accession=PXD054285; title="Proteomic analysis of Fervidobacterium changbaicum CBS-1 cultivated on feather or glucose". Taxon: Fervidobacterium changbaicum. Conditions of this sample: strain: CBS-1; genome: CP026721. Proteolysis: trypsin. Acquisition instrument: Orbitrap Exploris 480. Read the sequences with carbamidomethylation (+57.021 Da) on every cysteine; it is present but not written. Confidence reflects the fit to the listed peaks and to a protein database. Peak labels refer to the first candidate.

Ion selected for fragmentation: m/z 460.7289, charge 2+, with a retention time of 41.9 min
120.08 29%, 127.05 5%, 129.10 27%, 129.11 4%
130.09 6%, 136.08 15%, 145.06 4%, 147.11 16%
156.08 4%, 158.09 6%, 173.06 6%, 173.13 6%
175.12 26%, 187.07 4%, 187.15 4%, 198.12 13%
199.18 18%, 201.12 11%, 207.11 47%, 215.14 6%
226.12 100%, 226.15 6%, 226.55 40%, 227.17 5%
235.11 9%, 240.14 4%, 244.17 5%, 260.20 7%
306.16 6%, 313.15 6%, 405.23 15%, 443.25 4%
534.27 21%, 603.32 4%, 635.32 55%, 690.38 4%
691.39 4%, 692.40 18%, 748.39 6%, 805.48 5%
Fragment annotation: 175.12 -> y1, 306.16 -> y2, 405.23 -> y3, 534.27 -> y4, 635.32 -> y5, 173.06 -> b2, 158.09 -> y1-17, 145.06 -> a2, 443.25 -> internal-ITEV, 129.11 -> R immonium
Interpretation: GDITEVMR (prob. 0.99)
Modified residues: none
Monoisotopic mass: 919.4433 Da
Precursor error: -0.1 ppm
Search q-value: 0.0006
Protein match: ABC transporter (CBS1_05975, A0ABX5QS53)
Location: 327-334
Organism: Fervidobacterium changbaicum